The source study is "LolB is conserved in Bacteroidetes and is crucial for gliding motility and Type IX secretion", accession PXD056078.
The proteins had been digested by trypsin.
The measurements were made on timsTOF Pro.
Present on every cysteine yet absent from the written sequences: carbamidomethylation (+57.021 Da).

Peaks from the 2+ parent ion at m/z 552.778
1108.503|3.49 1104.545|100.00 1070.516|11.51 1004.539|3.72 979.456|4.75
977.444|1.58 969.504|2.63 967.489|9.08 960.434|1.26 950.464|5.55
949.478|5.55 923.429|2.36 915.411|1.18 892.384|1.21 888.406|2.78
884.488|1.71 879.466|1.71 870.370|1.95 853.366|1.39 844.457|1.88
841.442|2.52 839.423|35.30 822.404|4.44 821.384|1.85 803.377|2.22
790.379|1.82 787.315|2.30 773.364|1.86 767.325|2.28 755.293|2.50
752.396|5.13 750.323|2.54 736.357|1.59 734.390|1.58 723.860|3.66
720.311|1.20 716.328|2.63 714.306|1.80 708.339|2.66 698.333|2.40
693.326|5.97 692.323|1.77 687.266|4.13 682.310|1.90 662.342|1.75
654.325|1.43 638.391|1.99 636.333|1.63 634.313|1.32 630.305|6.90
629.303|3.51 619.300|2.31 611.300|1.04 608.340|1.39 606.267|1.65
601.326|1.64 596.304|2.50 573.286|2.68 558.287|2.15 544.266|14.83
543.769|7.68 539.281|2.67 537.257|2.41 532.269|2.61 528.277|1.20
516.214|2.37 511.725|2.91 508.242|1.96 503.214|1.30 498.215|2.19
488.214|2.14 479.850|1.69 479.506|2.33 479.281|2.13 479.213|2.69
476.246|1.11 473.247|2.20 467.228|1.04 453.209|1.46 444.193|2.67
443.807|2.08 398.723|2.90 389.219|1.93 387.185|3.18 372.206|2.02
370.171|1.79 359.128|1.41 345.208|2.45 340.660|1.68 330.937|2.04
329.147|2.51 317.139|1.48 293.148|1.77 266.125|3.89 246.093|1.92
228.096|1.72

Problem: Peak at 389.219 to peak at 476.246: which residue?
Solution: The difference is 87.027, which corresponds to serine (S), residue mass 87.032.

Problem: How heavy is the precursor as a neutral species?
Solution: With 1.00728 as the proton mass, (m/z − 1.00728) × 2 = 1103.541 Da.

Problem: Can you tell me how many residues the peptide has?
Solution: 10 amino acid residues.

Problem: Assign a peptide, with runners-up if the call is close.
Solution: HQSYLSGNAK
Reliability: near certain

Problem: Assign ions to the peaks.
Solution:
mz,ion
389.22,y4+
476.25,y5+
752.40,y7+
839.42,y8+
967.49,y9+
266.13,b2+
516.21,b4+
629.30,b5+
716.33,b6+
773.36,b7+
387.19,b7++
734.39,y7-H2O+
822.40,y8-NH3+
949.48,y9-H2O+
950.46,y9-NH3+
498.22,b4-H2O+
611.30,b5-H2O+
698.33,b6-H2O+
870.37,b8-NH3+
543.77,p-H2O++
544.27,p-NH3++
1104.55,p+

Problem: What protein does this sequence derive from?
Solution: 3-dehydroquinate dehydratase (aroQ, A0A1J7BZF4), residues 109 to 118.

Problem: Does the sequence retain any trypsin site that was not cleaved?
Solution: None.

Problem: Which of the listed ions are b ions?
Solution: b2, b4, b5, b6 and b7.

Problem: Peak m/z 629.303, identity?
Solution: m/z 629.303 is due to b5+, that is, the first 5 residues (HQSYL), charge 1+.